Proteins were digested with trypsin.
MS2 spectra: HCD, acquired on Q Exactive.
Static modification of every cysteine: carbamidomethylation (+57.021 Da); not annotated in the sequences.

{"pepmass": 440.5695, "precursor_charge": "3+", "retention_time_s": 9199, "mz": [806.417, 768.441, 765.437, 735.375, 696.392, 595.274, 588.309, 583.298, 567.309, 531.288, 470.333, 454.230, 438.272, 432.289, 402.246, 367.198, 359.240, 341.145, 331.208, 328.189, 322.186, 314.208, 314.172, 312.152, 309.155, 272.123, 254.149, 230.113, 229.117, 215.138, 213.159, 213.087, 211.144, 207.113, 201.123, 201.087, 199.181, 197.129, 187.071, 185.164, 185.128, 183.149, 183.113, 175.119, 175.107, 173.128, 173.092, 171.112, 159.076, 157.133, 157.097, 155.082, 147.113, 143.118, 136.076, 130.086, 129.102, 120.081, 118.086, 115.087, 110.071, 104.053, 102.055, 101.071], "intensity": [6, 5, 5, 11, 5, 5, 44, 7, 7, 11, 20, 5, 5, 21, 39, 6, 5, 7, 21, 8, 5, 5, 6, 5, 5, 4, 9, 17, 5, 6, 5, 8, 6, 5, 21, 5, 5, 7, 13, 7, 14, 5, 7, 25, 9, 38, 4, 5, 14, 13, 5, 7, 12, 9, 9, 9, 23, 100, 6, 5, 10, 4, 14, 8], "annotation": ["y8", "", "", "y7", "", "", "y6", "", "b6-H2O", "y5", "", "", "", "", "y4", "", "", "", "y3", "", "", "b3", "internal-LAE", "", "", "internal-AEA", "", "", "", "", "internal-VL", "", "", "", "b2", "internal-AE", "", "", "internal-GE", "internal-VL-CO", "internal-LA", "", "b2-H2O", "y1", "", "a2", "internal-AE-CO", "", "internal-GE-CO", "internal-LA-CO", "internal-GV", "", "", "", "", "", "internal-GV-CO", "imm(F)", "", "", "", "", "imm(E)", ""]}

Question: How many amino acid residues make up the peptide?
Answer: Its length is 13 residues.

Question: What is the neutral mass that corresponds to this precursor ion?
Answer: 1318.687 Da, which is the difference m/z − 1.00728 multiplied by 3.

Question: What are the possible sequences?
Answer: TVLAEAFGEAGVR (secure)

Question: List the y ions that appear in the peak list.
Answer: y1, y3, y4, y5, y6, y7 and y8.

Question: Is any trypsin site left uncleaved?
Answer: There are none.

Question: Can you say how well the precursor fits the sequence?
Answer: Error -1.1 ppm vs. calculated m/z 440.5700.

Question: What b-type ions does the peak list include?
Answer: b2 and b3.